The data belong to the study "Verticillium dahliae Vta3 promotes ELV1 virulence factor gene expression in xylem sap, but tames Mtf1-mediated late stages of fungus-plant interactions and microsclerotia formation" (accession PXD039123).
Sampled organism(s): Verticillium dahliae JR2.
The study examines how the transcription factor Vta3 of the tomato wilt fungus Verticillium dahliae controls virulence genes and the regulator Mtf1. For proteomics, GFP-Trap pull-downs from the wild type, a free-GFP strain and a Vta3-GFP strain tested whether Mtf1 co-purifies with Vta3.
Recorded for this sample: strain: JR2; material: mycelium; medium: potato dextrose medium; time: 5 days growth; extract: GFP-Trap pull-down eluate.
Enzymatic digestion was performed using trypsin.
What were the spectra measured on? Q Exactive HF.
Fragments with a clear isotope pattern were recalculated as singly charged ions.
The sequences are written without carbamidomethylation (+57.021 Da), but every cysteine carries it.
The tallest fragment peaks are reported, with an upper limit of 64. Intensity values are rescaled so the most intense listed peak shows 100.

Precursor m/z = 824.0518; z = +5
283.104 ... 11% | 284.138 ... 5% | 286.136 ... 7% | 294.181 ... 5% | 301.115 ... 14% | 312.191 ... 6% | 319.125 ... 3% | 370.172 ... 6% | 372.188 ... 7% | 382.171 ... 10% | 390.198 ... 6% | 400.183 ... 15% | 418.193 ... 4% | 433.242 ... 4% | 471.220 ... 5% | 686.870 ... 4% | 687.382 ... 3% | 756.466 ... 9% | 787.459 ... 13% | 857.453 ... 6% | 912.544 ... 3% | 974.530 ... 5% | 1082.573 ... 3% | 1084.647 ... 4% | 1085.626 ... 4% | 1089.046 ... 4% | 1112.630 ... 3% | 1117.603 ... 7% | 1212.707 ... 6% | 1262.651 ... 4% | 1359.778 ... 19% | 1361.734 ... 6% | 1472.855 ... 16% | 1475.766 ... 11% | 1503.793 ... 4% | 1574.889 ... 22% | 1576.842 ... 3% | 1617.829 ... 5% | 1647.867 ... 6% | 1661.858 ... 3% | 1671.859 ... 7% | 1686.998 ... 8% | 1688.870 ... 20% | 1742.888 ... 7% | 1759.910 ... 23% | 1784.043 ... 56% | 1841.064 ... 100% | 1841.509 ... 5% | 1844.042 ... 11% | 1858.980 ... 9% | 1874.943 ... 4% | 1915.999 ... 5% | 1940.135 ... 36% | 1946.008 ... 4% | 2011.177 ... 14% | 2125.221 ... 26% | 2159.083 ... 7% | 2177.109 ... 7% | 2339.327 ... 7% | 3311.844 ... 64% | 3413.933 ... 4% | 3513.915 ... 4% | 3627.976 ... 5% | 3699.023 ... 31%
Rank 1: SGSSVANTTPELLREHVNVNAVGPLTLFQATRPLLQASK [near certain]
Elemental formula: C180H299N53O57; Calculated monoisotopic mass: 4115.2127 Da; Intensity explained: 69%; Bond coverage: 19 of 38
Annotation: y4 433.242 | y7 756.466 | y10 1084.647 | y11 1212.707 | y12 1359.778 | y13 1472.855 | y14^2+ 787.459 | y15 1686.998 | y16 1784.043 | y17 1841.064 | y18 1940.135 | y19 2011.177 | y20 2125.221 | y21^2+ 1112.630 | y30 3311.844 | y32 3513.915 | y33 3627.976 | y34 3699.023 | b4 319.125 | b5 418.193 | b21 2177.109 | b21^2+ 1089.046 | y34-NH3^2+ 1841.509 | b4-H2O 301.115 | b5-H2O 400.183 | b6-H2O 471.220 | b18-H2O 1874.943 | b21-H2O 2159.083 | b32-H2O^2+ 1671.859 | a5 390.198 | internal PLT-H2O 294.181 | internal PLT 312.191 | internal SVAN 372.188